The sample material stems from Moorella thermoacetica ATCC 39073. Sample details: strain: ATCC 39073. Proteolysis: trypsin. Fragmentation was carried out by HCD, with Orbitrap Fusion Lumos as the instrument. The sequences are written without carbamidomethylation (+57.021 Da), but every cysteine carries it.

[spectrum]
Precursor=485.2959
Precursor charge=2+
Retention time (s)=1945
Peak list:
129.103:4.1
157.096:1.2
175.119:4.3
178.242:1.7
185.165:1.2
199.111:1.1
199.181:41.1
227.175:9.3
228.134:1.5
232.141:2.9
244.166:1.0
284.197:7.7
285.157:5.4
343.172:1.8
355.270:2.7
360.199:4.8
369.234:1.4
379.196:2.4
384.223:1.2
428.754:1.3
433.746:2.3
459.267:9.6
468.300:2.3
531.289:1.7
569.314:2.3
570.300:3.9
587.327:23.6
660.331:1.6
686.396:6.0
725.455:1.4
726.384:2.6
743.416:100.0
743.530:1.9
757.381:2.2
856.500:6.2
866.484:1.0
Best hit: LIGVQVQGR
Assignment confidence: very strong, 99%
Modifications: none; Theoretical neutral mass: 968.5767 Da; Precursor error: +0.5 ppm; Bonds covered: 8 of 8; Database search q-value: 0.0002; From protein: D-3-phosphoglycerate dehydrogenase (Moth_0020, Q2RMH9); Location: 411-419; Organism: Moorella thermoacetica; Cleavage: one end was not made by the enzyme; Order not shown by the fragments: none
Interpreted peaks: 175.119 = y1 +R | 232.141 = y2 +G | 360.199 = y3 +Q | 459.267 = y4 +V | 587.327 = y5 +Q | 686.396 = y6 +V | 743.416 = y7 +G | 856.500 = y8 +I | 428.754 = y8^2 | 227.175 = b2 +LI | 284.197 = b3 +G | 343.172 = y3-NH3 | 570.300 = y5-NH3 | 726.384 = y7-NH3 | 199.181 = a2 | 129.103 = internal GV-CO | 157.096 = internal GV | 228.134 = internal VQ | 285.157 = internal GVQ | 384.223 = internal GVQV